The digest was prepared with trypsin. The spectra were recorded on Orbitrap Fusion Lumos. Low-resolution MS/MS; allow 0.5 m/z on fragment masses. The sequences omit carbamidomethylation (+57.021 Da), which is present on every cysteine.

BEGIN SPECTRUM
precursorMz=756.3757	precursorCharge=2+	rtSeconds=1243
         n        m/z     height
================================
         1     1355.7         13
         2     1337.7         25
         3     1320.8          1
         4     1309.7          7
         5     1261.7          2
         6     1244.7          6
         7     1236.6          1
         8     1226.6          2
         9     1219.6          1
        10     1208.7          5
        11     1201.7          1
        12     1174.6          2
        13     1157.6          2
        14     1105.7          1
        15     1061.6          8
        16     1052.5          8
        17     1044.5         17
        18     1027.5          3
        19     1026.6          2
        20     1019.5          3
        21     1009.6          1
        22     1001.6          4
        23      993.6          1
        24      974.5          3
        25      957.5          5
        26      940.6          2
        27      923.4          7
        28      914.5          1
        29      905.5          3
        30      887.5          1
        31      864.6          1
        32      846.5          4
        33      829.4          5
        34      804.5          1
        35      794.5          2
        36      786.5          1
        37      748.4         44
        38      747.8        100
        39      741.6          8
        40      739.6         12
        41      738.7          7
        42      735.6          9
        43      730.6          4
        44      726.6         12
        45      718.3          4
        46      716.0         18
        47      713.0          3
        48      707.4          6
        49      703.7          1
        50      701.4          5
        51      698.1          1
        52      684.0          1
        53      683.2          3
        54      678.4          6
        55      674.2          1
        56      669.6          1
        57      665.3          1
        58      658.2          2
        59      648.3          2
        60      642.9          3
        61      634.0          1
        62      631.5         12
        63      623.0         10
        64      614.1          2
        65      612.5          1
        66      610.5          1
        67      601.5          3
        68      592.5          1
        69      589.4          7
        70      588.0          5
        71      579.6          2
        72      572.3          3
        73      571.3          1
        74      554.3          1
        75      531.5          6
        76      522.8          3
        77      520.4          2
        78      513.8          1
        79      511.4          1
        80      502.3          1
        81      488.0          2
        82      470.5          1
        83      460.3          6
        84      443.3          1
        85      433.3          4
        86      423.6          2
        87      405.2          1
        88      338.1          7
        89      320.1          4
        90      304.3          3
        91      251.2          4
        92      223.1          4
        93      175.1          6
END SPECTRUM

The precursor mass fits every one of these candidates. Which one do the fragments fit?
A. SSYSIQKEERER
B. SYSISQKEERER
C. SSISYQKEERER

Selected: B, SYSISQKEERER.

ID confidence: 0.99
Peak assignments: 175.1 y1, 223.1 a2, 251.2 b2, 304.3 y2, 320.1 b3-H2O, 338.1 b3, 433.3 b4-H2O, 460.3 y3, 531.5 y8++, 572.3 y4-NH3, 588.0 y9++, 589.4 y4, 631.5 y10++, 701.4 y5-NH3, 713.0 y11++, 718.3 y5, 747.8 p-H2O++, 829.4 y6-NH3, 846.5 y6, 905.5 b8-H2O, 923.4 b8, 957.5 y7-NH3, 974.5 y7, 1044.5 y8-NH3, 1052.5 b9, 1061.6 y8, 1157.6 y9-NH3, 1208.7 b10, 1244.7 y10-NH3, 1261.7 y10, 1309.7 a11, 1337.7 b11